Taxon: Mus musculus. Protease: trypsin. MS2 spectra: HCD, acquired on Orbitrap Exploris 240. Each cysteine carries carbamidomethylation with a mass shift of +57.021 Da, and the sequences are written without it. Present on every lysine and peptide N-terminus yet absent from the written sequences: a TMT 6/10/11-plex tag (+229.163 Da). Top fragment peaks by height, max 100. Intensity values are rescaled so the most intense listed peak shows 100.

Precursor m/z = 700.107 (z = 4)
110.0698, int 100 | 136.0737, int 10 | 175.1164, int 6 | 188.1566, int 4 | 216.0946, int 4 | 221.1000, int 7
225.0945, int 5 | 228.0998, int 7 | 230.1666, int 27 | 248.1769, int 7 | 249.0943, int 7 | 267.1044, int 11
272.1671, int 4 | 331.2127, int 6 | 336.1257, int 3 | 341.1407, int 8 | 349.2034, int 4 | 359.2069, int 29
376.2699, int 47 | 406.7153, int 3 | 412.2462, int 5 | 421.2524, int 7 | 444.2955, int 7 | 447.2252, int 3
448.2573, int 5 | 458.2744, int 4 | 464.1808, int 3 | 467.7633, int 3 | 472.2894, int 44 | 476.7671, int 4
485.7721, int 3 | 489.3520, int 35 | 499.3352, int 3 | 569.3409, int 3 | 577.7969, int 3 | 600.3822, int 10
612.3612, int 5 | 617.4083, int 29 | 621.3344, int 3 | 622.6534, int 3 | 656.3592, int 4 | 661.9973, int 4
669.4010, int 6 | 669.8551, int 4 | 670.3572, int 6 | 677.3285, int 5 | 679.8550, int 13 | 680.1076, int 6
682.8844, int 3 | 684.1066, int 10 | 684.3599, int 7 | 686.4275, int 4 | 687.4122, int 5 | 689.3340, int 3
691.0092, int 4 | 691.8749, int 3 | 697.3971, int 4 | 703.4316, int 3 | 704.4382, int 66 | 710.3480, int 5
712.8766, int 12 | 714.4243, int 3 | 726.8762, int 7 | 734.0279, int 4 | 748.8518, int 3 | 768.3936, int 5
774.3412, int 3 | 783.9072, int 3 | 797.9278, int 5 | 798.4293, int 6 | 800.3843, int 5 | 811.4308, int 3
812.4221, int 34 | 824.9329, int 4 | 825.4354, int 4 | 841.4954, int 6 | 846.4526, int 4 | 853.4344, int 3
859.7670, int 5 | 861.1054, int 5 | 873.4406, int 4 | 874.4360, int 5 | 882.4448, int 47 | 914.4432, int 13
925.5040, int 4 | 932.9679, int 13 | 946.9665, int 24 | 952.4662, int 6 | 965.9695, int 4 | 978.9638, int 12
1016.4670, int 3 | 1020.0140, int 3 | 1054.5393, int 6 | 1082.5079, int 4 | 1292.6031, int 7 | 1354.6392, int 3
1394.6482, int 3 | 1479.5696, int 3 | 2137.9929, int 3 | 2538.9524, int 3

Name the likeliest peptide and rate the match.
* ELPQDLEGARNM[Oxidation]IDEHSQLK (prob. 0.99)

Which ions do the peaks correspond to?
y1 (376.2699), y2 (489.3520), y3 (617.4083), y4 (704.4382), y5 (841.4954), y5++ (421.2524), y6++ (485.7721), b1 (359.2069), b2 (472.2894), b3 (569.3409), b4 (697.3971), b5 (812.4221), b6 (925.5040), b7 (1054.5393), b10++ (669.8551), b11++ (726.8762), b12++ (800.3843), b14++ (914.4432), b15++ (978.9638), y3-NH3 (600.3822), y4-H2O (686.4275), y4-NH3 (687.4122), y5-H2O++ (412.2462), y6-H2O++ (476.7671), a1 (331.2127), a2 (444.2955), a4 (669.4010), parent-CH4SO++++ (684.1066), int SQ (216.0946), int HS (225.0945), int EH-H2O (249.0943), int EH (267.1044), int PQD (341.1407), Imm-H (110.0698), whole tag (230.1666), b10++ isotope (670.3572), parent-CH4SO++++ isotope (684.3599)